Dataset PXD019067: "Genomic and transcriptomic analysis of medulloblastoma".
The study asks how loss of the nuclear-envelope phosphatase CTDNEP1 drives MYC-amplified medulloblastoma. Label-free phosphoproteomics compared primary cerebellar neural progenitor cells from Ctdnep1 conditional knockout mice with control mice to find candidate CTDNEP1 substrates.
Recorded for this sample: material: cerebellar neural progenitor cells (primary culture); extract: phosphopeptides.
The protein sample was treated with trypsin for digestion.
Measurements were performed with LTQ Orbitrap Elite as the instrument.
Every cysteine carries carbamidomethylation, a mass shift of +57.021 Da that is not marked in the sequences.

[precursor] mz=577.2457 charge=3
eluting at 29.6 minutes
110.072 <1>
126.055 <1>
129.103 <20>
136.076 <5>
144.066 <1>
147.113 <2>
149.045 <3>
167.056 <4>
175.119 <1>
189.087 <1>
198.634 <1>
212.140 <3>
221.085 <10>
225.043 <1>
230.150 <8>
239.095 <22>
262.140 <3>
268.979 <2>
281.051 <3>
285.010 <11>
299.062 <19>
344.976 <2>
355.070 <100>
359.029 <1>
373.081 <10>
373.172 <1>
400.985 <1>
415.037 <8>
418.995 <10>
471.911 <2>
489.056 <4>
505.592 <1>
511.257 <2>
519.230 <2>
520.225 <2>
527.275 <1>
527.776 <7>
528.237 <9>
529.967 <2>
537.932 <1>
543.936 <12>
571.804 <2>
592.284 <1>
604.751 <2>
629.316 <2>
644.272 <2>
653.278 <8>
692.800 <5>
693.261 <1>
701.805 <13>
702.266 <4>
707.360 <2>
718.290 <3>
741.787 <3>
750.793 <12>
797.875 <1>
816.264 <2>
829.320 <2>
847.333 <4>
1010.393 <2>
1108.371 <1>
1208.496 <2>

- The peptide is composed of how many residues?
  It contains 14 residues.

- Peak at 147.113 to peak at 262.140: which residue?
  The two peaks differ by 115.027; this matches aspartate (D), residue mass 115.027.

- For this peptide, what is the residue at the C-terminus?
  Lysine, K.

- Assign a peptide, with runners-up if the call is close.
  TKPPPTYES(+79.97)EEEDK (very strong)

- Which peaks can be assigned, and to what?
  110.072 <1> [unknown]
126.055 <1> [unknown]
129.103 <20> [y1-18]
136.076 <5> [imm(Y)]
144.066 <1> [unknown]
147.113 <2> [y1]
149.045 <3> [unknown]
167.056 <4> [unknown]
175.119 <1> [unknown]
189.087 <1> [unknown]
198.634 <1> [unknown]
212.140 <3> [b2-18]
221.085 <10> [unknown]
225.043 <1> [unknown]
230.150 <8> [b2]
239.095 <22> [unknown]
262.140 <3> [y2]
268.979 <2> [unknown]
281.051 <3> [unknown]
285.010 <11> [unknown]
299.062 <19> [unknown]
344.976 <2> [unknown]
355.070 <100> [unknown]
359.029 <1> [unknown]
373.081 <10> [unknown]
373.172 <1> [y3-18]
400.985 <1> [unknown]
415.037 <8> [unknown]
418.995 <10> [unknown]
471.911 <2> [unknown]
489.056 <4> [unknown]
505.592 <1> [unknown]
511.257 <2> [unknown]
519.230 <2> [unknown]
520.225 <2> [y4]
527.275 <1> [unknown]
527.776 <7> [unknown]
528.237 <9> [unknown]
529.967 <2> [unknown]
537.932 <1> [unknown]
543.936 <12> [unknown]
571.804 <2> [unknown]
592.284 <1> [unknown]
604.751 <2> [y10-98(2+)]
629.316 <2> [unknown]
644.272 <2> [unknown]
653.278 <8> [y11-98(2+)]
692.800 <5> [unknown]
693.261 <1> [y11-18(2+)]
701.805 <13> [y12-98(2+)]
702.266 <4> [y11(2+)]
707.360 <2> [unknown]
718.290 <3> [y6-98]
741.787 <3> [y12-18(2+)]
750.793 <12> [y12(2+)]
797.875 <1> [unknown]
816.264 <2> [y6]
829.320 <2> [unknown]
847.333 <4> [y7-98]
1010.393 <2> [y8-98]
1108.371 <1> [y8]
1208.496 <2> [y10-98]

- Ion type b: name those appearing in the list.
  b2.

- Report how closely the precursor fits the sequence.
  The calculated m/z is 577.2450, so the error is +1.2 ppm.

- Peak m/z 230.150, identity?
  Peak at m/z 230.150, assigned b2: the first 2 residues (TK), charge 1+.

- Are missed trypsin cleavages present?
  None were missed.